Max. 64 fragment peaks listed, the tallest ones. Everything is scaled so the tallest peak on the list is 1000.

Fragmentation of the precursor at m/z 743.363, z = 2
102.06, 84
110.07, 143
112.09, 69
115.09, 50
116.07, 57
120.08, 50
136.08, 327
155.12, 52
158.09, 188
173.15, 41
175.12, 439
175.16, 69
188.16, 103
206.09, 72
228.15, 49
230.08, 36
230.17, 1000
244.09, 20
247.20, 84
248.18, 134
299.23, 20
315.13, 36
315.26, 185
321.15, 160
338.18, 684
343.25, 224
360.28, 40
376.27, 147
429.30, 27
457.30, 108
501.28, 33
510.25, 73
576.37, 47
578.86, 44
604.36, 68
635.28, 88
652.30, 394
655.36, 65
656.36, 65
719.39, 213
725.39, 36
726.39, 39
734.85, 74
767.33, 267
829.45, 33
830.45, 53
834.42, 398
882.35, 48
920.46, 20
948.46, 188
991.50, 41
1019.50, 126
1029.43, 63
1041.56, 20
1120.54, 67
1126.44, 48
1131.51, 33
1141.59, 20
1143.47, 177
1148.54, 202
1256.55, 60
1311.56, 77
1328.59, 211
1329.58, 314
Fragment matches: [(175.12, "y1 +R"), (338.18, "y2 +Y"), (652.30, "y5 +NAE"), (767.33, "y6 +D"), (882.35, "y7 +D"), (1029.43, "y8 +F"), (1143.47, "y9 +N"), (343.25, "b1 +[TMT6plex]-L"), (457.30, "b2 +N"), (604.36, "b3 +F"), (719.39, "b4 +D"), (834.42, "b5 +D"), (948.46, "b6 +N"), (1019.50, "b7 +A"), (1148.54, "b8 +E"), (158.09, "y1-NH3"), (321.15, "y2-NH3"), (635.28, "y5-NH3"), (1126.44, "y9-NH3"), (1131.51, "b8-NH3"), (315.26, "a1"), (429.30, "a2"), (576.37, "a3"), (920.46, "a6"), (991.50, "a7"), (1120.54, "a8"), (734.85, "parent-NH3²⁺"), (230.08, "internal-DN"), (315.13, "internal-NAE"), (102.06, "immonium E"), (112.09, "immonium R-NH3"), (120.08, "immonium F"), (136.08, "immonium Y"), (230.17, "tag ion")]
Plausible peptides:
1) [TMT6plex]-LNFDDNAEYR, very strong
Elemental formula: C62[13C]4H97N16[15N]O22 | Share of listed intensity explained: 74% | Cleavages seen: 9 of 9 | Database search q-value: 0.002 | Species: Plasmodium falciparum

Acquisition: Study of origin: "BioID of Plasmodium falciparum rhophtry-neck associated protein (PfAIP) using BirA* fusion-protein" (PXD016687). Taxonomy: Plasmodium falciparum. Schizont-stage infected erythrocytes purified, lysed; streptavidin pull-down of biotinylated proteins, on-bead trypsin digestion, TMT6plex labelling and pooling; nanoLC C18 (HSS T3), Q Exactive Plus, positive DDA. Sample conditions: material: schizont-infected erythrocytes; genotype: PfAIP-2xFKBP-GFP with mCherry-FRB-BirA* ligase; extract: streptavidin enrichment of biotinylated proteins; method: TMT labelling, nanoLC-MS/MS Q Exactive Plus, positive DDA; mixed samples: rapalog-treated and untreated. The digesting enzyme was trypsin.